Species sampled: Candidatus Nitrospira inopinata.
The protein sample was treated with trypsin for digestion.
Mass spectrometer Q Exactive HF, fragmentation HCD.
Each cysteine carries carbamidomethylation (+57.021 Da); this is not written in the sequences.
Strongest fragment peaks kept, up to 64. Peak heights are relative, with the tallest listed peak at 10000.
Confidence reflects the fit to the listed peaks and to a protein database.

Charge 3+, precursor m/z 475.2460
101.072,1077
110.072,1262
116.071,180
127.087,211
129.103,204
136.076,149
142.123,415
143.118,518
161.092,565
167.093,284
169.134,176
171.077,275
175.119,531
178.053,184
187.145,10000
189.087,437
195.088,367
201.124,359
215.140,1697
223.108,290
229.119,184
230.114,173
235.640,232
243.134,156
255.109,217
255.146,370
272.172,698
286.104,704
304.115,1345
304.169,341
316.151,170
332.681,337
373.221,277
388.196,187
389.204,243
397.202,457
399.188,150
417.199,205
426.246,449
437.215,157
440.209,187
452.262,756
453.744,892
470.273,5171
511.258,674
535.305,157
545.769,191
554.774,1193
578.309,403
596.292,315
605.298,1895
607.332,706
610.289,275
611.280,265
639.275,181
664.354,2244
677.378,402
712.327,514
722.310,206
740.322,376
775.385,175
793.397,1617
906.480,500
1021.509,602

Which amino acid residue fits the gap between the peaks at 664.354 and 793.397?
Delta = 129.043; match: glutamate (E) (residue mass 129.043).

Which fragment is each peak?
110.072 [imm H], 161.092 [int TS-CO], 167.093 [int GH-CO], 171.077 [int TS-H2O], 175.119 [y1], 187.145 [a2], 189.087 [int TS], 195.088 [int GH], 201.124 [int DL-CO], 215.140 [b2], 229.119 [int DL], 235.640 [y4^2], 243.134 [int LE], 255.146 [y2-NH3], 272.172 [y2], 286.104 [int TSD-H2O], 304.115 [int TSD], 304.169 [y5^2], 316.151 [int SDL], 332.681 [y6^2], 373.221 [y3], 388.196 [y7-H2O^2], 397.202 [y7^2], 417.199 [int LTSD], 437.215 [int LEGH], 452.262 [y4-H2O], 453.744 [y8^2], 470.273 [y4], 511.258 [y9^2], 545.769 [y10-H2O^2], 554.774 [y10^2], 596.292 [y11-H2O^2], 605.298 [y11^2], 607.332 [y5], 664.354 [y6], 775.385 [y7-H2O], 793.397 [y7], 906.480 [y8], 1021.509 [y9]

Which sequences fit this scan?
TLTSDLEGHPTPR, 0.99

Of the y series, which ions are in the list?
y1, y2, y3, y4, y5, y6, y7, y8, y9, y10 and y11.

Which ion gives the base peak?
The m/z 187.145 peak is a2, meaning the first 2 residues (TL), charge 1+, minus CO.

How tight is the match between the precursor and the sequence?
The mass error is +4.1 ppm, as the calculated m/z is 475.2440.